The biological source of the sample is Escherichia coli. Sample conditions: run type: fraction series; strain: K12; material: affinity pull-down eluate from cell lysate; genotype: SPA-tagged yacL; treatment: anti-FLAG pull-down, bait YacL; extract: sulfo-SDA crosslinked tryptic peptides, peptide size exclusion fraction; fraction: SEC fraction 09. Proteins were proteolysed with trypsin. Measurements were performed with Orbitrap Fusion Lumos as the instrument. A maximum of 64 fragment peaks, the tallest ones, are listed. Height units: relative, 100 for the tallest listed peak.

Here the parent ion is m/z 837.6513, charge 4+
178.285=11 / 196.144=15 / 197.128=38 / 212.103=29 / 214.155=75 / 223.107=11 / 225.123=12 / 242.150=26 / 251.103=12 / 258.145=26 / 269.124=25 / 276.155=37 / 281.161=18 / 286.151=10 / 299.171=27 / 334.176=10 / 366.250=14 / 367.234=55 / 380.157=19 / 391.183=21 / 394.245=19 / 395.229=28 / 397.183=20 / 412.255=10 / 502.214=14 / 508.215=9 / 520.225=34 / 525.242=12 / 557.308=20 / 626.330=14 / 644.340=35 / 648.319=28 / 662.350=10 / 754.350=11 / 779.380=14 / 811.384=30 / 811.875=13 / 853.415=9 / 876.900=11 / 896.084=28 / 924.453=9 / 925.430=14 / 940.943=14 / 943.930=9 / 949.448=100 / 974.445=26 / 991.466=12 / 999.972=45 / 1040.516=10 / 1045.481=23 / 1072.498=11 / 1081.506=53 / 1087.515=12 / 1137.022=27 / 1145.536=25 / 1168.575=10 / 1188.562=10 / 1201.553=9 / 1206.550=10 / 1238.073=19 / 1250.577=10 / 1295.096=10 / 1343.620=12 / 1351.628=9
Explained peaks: 276.155 y2 +EK, 391.183 y3 +D, 520.225 y4 +E, 648.319 y5 +K, 811.384 y6 +Y, 974.445 y7 +Y, 1045.481 y8 +A, 779.380 y12 2+, 949.448 y15 2+ +PQD, 999.972 y16 2+ +T, 1081.506 y17 2+ +Y, 1145.536 y18 2+ +Q, 1238.073 y20 2+ +GQ, 1295.096 y21 2+ +N, 1343.620 y22 2+ +P, 896.084 y22 3+, 242.150 b2 +QI, 299.171 b3 +G, 412.255 b4 +I, 662.350 b6 +YS, 258.145 y2-H2O, 502.214 y4-H2O, 940.943 y15-NH3 2+, 991.466 y16-NH3 2+, 1072.498 y17-H2O 2+, 1137.022 y18-NH3 2+, 225.123 b2-NH3, 281.161 b3-H2O, 394.245 b4-H2O, 395.229 b4-NH3, 557.308 b5-H2O, 644.340 b6-H2O, 1040.516 b10-H2O, 1168.575 b11-H2O, 214.155 a2, 212.103 internal-PN, 223.107 internal-YS-CO, 251.103 internal-YS, 269.124 internal-PNG, 286.151 internal-RE, 334.176 internal-GIY, 397.183 internal-PNGQ, 525.242 internal-PNGQQ, 754.350 internal-PQDREQ
Candidate: QIGIYSPNGQQYTPQDREQVAYYKEDEK
Match probability: 99%
Lower-ranked matches: none found
Modifications: none; Calculated mass: 3346.5742 Da; Explained intensity: 78%; Bonds covered: 18 of 27; From protein: Pyruvate dehydrogenase E1 component (aceE, P0AFG9); Location: 535-562; Order taken from the database: Q1-I2, Y5-S6, G9-Q10, P14-D16, R17-V20, E27-K28